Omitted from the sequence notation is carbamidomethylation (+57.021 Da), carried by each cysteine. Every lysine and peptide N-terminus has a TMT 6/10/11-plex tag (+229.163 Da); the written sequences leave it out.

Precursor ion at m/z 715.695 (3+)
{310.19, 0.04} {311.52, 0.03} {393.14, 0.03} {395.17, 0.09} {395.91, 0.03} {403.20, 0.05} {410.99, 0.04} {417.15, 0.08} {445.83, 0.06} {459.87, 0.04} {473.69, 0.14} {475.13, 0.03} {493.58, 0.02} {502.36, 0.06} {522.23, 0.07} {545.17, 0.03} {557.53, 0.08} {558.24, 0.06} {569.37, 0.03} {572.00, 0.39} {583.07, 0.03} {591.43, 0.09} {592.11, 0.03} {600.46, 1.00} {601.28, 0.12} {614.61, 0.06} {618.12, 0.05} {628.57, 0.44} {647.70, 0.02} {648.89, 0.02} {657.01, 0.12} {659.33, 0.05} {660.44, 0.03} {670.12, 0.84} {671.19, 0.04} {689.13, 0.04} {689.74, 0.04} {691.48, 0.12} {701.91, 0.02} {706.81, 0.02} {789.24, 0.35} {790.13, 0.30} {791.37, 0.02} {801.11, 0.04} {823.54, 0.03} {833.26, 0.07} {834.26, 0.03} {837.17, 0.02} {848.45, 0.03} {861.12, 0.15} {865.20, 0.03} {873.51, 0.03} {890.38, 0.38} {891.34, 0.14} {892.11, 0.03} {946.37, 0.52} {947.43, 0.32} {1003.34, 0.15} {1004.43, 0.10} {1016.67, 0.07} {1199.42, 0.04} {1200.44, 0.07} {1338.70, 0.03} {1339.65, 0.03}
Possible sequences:
1. HS(+79.97)EGLLPVITPM(+15.99)AGNQR | 99%
Theoretical neutral mass: 2144.0652 Da
Share of listed intensity explained: 59%
Bond coverage: 7 of 16
Observed mass: 2144.063 Da
Order not shown by the fragments: H1-L5, P7-V8, P11-M12, A13-G14, N15-R17
What each peak is: 417.15 -> y3 | 545.17 -> y5 | 789.24 -> y7 | 395.17 -> y7(2+) | 445.83 -> y8(2+) | 1003.34 -> y9 | 502.36 -> y9(2+) | 600.46 -> y11(2+) | 657.01 -> y12(2+) | 833.26 -> b5 | 946.37 -> b6 | 572.00 -> b8(2+) | 628.57 -> b9(2+) | 591.43 -> y11-H2O(2+) | 311.52 -> b4-H3PO4(2+) | 848.45 -> b6-H3PO4 | 473.69 -> b6(2+) or b7-H3PO4(2+) | 890.38 -> y8 or y16(2+) | 834.26 -> b5+i | 947.43 -> b6+i | 1004.43 -> y9+i

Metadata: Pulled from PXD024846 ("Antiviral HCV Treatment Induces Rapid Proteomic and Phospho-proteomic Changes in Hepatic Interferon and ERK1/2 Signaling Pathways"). The material is from Homo sapiens. Experimental condition: material: liver biopsy; clinical group: chronic hepatitis C virus infection; treatment: before and after direct-acting antiviral therapy mixed in TMT plex. Instrument = Orbitrap Fusion. The fragment scans are low resolution (about ±0.5 m/z).